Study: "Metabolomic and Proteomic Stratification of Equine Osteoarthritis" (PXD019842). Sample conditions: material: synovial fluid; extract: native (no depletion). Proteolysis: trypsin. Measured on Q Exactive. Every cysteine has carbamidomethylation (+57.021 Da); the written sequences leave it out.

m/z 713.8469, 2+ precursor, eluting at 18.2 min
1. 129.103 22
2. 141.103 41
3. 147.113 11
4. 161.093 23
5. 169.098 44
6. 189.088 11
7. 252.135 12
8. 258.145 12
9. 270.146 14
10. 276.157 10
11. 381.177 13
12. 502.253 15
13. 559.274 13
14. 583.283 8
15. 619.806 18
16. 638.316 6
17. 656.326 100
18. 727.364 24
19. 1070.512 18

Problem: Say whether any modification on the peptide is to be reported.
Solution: No, none to report.

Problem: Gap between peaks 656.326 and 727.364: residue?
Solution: The match is alanine (A): gap 71.038, residue mass 71.037.

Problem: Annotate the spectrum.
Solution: 129.103 [y1-18]; 141.103 [int PA-28]; 147.113 [y1]; 161.093 [a2]; 169.098 [int PA]; 189.088 [b2]; 252.135 [int PGP]; 258.145 [a3]; 270.146 [int PAT]; 276.157 [y2]; 381.177 [int PGPE]; 502.253 [y4]; 559.274 [y5]; 583.283 [int PATNQA]; 619.806 [y12^2]; 638.316 [y6-18]; 656.326 [y6]; 727.364 [y7]; 1070.512 [y10]

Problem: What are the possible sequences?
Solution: TSPATNQAPGPEEK
Confidence in the match: 0.99
Competing matches: none found